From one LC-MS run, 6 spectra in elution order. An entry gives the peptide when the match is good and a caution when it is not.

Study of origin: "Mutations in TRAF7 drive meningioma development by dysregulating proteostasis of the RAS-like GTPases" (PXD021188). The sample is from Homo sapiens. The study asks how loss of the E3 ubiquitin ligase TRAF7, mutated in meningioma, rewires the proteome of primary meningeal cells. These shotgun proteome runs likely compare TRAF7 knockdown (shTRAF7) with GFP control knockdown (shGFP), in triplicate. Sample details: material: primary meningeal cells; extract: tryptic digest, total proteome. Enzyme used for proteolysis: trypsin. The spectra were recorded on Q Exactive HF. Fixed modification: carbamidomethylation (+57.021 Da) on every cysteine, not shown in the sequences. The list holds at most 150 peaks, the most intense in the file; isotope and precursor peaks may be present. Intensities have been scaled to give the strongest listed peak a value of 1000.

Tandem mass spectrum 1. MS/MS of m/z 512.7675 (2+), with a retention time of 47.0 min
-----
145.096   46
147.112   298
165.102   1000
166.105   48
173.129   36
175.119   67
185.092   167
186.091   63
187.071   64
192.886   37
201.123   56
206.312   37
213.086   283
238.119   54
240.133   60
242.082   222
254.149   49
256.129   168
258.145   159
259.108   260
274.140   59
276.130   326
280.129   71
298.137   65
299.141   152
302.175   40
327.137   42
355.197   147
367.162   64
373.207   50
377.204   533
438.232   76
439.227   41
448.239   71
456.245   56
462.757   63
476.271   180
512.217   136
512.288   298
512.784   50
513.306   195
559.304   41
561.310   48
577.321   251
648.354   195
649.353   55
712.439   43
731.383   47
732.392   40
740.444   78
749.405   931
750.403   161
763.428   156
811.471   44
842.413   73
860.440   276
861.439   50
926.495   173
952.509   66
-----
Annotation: no assignments
Suggested sequence: no peptide assigned

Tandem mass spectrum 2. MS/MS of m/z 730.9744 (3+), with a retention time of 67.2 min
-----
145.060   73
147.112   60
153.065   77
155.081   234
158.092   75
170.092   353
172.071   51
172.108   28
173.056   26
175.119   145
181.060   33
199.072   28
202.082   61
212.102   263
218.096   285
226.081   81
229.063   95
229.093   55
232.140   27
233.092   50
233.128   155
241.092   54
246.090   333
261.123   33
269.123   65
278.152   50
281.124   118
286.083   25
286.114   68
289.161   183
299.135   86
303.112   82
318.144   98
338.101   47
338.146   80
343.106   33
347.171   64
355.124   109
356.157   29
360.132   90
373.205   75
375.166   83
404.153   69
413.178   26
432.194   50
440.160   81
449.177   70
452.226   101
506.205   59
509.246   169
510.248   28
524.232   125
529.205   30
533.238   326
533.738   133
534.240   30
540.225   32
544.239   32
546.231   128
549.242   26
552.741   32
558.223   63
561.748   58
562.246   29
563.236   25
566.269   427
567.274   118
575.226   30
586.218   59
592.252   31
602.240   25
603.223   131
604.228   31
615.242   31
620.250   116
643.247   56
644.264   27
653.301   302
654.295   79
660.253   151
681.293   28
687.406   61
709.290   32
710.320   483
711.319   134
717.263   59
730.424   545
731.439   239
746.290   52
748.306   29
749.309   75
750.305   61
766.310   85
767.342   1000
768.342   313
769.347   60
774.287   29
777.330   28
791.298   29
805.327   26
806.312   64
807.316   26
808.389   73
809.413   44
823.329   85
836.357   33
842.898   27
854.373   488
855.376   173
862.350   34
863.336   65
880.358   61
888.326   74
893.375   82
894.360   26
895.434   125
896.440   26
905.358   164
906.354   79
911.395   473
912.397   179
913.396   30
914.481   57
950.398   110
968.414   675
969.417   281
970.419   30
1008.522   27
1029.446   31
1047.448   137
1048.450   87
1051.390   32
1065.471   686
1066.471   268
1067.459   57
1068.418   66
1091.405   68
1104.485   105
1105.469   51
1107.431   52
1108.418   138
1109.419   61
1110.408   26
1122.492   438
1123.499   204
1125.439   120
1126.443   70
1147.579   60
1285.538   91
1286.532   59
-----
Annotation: no assignments
Suggested sequence: unassigned

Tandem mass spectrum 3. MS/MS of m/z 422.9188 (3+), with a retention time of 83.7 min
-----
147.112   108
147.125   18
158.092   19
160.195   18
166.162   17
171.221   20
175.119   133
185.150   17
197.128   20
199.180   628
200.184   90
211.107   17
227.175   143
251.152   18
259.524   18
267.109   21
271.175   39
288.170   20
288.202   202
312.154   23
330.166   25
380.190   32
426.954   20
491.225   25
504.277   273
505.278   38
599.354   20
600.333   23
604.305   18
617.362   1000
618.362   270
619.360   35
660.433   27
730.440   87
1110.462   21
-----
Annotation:
ion	m/z
y(1)	147.112
int(HI)	251.152
b(9)++	504.277
y(6)-H2O	599.354
y(6)-NH3	600.333
y(6)	617.362
y(6) iso1	618.362
y(6) iso2	619.360
y(7)	730.440
Suggested sequence: RSRHIAQTGLK
Probability correct: 0.75
Other contenders: none of these (prob. 0.25)

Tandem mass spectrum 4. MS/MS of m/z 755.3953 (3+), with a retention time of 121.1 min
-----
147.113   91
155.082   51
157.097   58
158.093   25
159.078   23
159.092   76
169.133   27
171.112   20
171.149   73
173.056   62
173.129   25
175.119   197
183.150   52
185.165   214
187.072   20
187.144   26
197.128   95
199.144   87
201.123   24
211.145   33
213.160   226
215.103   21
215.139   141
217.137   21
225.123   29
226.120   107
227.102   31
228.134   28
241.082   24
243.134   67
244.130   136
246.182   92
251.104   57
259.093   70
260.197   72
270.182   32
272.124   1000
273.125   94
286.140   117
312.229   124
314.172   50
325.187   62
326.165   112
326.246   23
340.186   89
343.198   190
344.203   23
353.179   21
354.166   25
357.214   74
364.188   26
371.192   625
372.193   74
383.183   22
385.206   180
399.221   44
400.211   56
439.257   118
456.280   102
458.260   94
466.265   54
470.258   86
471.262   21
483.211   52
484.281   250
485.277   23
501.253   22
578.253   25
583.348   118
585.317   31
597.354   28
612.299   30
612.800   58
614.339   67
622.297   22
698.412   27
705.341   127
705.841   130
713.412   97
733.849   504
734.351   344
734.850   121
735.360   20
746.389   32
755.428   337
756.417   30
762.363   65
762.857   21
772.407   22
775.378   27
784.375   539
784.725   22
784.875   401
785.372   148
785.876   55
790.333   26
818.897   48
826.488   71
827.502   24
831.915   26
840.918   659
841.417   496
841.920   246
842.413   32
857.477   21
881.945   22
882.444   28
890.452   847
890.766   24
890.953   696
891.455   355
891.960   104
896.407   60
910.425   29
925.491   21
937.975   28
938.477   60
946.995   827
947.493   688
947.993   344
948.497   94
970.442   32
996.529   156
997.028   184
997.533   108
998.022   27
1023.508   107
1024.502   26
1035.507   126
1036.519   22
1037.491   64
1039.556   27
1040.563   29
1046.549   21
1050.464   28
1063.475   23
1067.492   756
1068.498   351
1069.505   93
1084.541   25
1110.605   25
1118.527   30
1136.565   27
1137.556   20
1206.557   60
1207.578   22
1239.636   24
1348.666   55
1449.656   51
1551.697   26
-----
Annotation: no assignments
Suggested sequence: unknown

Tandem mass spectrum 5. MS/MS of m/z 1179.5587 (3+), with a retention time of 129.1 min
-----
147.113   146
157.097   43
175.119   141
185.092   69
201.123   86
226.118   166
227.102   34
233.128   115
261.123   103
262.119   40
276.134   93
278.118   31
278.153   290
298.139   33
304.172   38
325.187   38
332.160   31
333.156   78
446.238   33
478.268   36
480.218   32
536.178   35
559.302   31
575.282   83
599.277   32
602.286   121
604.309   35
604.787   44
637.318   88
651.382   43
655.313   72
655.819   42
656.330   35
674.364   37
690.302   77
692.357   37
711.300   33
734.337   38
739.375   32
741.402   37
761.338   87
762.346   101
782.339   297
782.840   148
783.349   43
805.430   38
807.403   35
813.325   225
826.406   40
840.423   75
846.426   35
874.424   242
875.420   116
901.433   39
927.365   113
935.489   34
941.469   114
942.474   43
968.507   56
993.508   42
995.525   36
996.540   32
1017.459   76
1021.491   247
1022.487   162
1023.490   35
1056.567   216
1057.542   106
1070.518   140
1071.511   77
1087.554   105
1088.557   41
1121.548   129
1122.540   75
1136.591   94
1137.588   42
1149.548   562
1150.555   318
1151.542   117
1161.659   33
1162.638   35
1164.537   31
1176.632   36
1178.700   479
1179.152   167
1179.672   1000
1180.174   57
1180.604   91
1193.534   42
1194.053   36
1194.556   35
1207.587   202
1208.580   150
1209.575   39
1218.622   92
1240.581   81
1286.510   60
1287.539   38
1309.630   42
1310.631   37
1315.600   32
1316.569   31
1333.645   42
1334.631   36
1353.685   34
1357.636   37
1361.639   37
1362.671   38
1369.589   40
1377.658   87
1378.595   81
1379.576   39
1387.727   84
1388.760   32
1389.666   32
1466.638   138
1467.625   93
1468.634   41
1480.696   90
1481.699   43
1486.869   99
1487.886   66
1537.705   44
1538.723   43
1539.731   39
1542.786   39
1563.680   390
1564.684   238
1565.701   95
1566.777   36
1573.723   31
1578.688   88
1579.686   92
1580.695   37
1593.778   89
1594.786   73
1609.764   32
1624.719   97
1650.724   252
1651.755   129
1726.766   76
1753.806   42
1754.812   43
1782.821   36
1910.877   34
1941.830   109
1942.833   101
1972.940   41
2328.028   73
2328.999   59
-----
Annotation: no assignments
Suggested sequence: not identified

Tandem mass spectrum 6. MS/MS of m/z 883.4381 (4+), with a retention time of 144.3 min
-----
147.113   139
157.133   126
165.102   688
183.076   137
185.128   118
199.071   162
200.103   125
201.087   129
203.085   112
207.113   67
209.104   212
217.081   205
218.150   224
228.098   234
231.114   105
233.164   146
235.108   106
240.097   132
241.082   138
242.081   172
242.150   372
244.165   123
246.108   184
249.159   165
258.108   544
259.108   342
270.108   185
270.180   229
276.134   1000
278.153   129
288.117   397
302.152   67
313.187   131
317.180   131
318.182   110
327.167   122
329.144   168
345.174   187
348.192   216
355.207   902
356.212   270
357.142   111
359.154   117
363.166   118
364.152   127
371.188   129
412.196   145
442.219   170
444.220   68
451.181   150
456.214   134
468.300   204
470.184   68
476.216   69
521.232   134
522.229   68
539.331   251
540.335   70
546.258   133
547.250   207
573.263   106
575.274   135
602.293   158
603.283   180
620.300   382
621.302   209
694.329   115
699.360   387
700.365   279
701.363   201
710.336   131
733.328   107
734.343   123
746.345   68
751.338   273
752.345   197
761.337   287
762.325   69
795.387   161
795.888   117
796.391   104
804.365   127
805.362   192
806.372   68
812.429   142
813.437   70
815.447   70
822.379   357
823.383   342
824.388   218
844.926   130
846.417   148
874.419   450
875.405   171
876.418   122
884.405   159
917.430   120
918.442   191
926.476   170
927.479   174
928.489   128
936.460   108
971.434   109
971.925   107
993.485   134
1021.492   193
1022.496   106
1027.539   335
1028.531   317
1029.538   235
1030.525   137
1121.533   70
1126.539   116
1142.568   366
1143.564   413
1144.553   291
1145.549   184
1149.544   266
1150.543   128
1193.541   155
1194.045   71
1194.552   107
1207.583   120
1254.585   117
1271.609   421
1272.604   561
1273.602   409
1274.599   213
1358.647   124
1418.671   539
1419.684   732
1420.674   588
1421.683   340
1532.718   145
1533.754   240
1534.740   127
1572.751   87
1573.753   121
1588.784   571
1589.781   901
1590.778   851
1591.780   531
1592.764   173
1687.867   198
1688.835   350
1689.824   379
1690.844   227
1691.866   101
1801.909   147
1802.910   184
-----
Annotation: no assignments
Suggested sequence: no peptide assigned